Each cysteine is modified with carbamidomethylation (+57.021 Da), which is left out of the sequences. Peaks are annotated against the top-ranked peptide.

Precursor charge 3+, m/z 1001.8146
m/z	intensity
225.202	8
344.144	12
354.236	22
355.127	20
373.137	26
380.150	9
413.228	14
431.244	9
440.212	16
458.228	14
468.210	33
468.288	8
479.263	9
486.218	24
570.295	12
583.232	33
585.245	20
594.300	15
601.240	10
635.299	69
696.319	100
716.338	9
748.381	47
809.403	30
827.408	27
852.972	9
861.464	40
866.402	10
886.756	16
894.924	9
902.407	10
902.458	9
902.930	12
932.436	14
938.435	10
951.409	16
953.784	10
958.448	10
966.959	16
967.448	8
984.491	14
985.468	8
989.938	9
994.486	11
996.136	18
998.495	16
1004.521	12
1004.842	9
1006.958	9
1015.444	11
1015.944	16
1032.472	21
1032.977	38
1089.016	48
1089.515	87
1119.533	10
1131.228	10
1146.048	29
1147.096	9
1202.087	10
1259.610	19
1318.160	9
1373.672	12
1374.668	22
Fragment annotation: y6 635.299 | y7 748.381 | y8 861.464 | y8²⁺ 431.244 | y17²⁺ 894.924 | y18²⁺ 938.435 | y19²⁺ 966.959 | y20²⁺ 1032.472 | y21²⁺ 1089.016 | y23²⁺ 1202.087 | y24²⁺ 1259.610 | y26²⁺ 1373.672 | b3 373.137 | b4 486.218 | b5 601.240 | b7 827.408 | b19²⁺ 1015.444 | y9-NH3²⁺ 479.263 | y19-NH3²⁺ 958.448 | b3-H2O 355.127 | b4-H2O 468.210 | b5-H2O 583.232 | b6-H2O 696.319 | b7-H2O 809.403 | b21-H2O²⁺ 1119.533 | a4 458.228 | p-NH3³⁺ 996.136 | internal-DID 344.144 | b19²⁺ M+1 1015.944 | y20²⁺ M+1 1032.977 | y21²⁺ M+1 1089.515
Suggested sequence: EQDIDLIIMGSHGSSGMEELLIGSNTEK - probable
Precursor mass error: +0.2 ppm; Order not fixed by the main ion series: E1-Q2, H12-E19, G23-K28

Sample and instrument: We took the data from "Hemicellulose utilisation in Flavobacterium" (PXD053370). The sample material stems from Flavobacterium sp. F52. Recorded for this sample: strain: DSM2064 (UW101); material: whole cells; medium: minimal A medium with xyloglucan. Proteolysis: trypsin. The spectra were recorded on Orbitrap Fusion.